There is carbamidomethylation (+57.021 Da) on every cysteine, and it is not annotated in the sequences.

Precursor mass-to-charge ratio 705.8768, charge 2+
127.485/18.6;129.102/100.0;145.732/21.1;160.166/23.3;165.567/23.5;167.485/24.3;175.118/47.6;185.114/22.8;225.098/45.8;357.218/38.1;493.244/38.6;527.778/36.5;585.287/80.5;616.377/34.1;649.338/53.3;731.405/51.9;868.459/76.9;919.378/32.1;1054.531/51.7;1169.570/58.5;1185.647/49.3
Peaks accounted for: y1 = 175.118; b3 = 357.218; y8++ = 527.778; y9++ = 585.287; y5 = 616.377; y10++ = 649.338; y6 = 731.405; y7 = 868.459; y8 = 1054.531; y9 = 1169.570
Matches: {"LKDWHDKEAIR": "99%"}
Mods: none
Calculated monoisotopic mass: 1409.7415 Da
Error: -1.8 ppm
Intensity explained: 57%
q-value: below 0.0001
Organism: Homo sapiens
Neutral mass: 1409.739 Da
Stretches of unproven order: K7-I10

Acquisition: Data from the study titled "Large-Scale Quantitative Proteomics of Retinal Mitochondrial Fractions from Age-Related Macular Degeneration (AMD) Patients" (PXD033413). Sample origin: Homo sapiens. The sample: material: retinal pigment epithelium, organelle-enriched fraction; clinical group: no AMD (Minnesota Grading System stage 1). The proteins had been digested by trypsin. The instrument in this experiment was Orbitrap Fusion Lumos.